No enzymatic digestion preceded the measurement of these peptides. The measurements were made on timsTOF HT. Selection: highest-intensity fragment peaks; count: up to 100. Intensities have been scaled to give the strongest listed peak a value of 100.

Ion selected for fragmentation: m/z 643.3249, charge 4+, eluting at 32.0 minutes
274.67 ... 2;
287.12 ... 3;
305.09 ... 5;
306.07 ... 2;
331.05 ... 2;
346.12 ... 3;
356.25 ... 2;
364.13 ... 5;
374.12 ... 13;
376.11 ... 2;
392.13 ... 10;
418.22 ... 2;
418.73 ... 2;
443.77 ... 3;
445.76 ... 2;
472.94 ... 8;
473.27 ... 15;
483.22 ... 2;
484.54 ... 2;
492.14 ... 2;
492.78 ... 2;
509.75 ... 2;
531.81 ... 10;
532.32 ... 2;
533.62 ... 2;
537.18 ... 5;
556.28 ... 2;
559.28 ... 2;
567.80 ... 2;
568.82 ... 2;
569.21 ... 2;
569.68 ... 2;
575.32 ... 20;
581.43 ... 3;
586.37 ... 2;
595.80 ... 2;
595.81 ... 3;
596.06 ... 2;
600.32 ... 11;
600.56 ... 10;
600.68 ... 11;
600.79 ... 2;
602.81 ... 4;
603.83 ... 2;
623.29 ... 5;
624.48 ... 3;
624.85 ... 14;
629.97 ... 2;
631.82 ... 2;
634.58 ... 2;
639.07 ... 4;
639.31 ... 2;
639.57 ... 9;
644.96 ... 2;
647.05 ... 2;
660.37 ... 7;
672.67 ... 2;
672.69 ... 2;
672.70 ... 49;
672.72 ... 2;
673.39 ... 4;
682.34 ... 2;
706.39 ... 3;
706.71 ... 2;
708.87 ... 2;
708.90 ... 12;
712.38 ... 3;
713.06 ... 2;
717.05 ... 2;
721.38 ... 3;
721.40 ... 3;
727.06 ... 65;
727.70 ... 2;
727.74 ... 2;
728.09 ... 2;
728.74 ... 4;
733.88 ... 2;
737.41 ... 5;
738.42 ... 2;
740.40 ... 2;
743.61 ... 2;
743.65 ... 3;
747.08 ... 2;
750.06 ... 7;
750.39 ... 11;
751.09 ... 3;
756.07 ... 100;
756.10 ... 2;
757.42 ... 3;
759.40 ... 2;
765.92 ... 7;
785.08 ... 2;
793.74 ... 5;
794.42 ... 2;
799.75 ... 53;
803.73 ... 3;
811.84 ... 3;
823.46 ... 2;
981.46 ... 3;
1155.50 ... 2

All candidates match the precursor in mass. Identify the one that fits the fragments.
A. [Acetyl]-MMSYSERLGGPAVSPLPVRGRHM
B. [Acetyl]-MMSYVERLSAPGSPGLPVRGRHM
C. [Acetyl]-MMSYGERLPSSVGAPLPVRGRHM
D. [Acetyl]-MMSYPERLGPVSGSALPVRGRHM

Choose A, [Acetyl]-MMSYSERLGGPAVSPLPVRGRHM. Matching b and y ions: 15 for A, 8 for B, 8 for C and 7 for D.

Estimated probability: 0.99
Peak identities: 287.12 y_2+; 531.81 y_9++; 575.32 y_10++; 624.85 y_11++; 660.37 y_12++; 708.90 y_13++; 472.94 y_13+++; 737.41 y_14++; 765.92 y_15++; 600.68 y_17+++; 672.70 y_19+++; 727.06 y_20+++; 756.07 y_21+++; 799.75 y_22+++; 392.13 b_3+; 483.22 y_4-NH3+; 639.31 y_5-NH3+; 418.22 y_7-NH3++; 374.12 b_3-H2O+; 537.18 b_4-H2O+; 364.13 a_3+; 639.07 precursor-NH3++++; 473.27 y_13+++ 13C